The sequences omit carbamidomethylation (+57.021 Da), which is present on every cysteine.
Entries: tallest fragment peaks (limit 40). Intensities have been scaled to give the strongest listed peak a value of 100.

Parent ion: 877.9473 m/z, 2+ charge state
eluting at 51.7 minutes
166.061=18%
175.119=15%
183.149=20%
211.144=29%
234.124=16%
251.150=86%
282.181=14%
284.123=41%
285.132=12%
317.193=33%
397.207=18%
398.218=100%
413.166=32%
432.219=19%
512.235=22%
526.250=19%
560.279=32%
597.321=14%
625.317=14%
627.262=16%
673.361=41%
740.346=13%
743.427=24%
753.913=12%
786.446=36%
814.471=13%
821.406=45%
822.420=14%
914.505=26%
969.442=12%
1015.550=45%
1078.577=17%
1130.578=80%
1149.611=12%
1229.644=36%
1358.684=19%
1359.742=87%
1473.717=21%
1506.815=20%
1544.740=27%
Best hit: LPADEVDTQLLQDAAR
ID confidence: confident, 99%
PTMs: none
Chemical formula: C74H123N21O28
Mass error: -2.6 ppm
Explained intensity: 63%
Cleavages seen: 14 of 15
Protein match: U6 snRNA-associated Sm-like protein LSm2 (LSM2, Q9Y333)
Location: 72-87
Residues whose order the peaks leave open: none
Peak labels:
m/z 175.119: y1
m/z 183.149: a2
m/z 211.144: b2
m/z 282.181: b3
m/z 284.123: internal PAD
m/z 317.193: y3
m/z 397.207: b4
m/z 413.166: internal PADE
m/z 432.219: y4
m/z 512.235: internal PADEV
m/z 526.250: b5
m/z 560.279: y5
m/z 597.321: a6
m/z 625.317: b6
m/z 627.262: internal PADEVD
m/z 673.361: y6
m/z 740.346: b7
m/z 786.446: y7
m/z 821.406: y15^2
m/z 914.505: y8
m/z 969.442: b9
m/z 1015.550: y9
m/z 1130.578: y10
m/z 1229.644: y11
m/z 1358.684: y12
m/z 1473.717: y13
m/z 1544.740: y14

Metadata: Source species: Homo sapiens. MS2 fragmentation method: HCD.